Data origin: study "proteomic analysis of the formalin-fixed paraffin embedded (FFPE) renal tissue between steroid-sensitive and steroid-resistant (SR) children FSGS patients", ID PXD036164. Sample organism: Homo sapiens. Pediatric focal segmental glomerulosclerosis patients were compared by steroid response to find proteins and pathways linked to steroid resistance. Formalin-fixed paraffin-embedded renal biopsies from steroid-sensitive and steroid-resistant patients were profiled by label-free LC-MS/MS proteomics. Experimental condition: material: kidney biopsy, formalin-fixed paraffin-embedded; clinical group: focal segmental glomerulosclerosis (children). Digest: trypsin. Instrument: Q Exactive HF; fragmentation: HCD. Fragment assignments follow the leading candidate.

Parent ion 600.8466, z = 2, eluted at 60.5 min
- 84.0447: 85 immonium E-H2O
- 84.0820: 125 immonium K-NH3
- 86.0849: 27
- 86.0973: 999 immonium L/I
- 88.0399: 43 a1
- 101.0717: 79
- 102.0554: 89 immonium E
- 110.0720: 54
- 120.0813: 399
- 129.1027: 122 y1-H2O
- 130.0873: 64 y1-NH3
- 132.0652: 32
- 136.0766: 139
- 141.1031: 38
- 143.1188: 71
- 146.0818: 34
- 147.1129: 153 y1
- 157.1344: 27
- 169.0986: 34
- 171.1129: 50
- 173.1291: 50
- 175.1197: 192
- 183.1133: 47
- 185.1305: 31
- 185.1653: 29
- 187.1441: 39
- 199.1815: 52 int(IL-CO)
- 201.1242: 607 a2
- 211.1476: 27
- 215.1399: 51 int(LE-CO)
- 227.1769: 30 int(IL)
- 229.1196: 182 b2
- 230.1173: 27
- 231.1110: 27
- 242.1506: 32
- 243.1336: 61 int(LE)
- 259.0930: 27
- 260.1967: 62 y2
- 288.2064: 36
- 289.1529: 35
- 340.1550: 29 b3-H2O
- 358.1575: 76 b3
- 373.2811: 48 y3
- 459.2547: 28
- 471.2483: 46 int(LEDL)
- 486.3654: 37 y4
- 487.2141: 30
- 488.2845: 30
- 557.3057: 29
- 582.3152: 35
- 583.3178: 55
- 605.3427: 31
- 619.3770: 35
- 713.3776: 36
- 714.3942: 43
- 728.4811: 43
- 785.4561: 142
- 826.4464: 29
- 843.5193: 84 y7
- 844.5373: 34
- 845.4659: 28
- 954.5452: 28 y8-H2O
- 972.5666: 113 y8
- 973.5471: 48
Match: DLEDLQ[+0.9840]ILIK
Confidence: 98%
Modified residues: deamidation on Q6
Mass error: +11.4 ppm
Intensity explained: 59%
Observed mass: 1199.679 Da
Stretches of unproven order: D1-L2, D4-Q6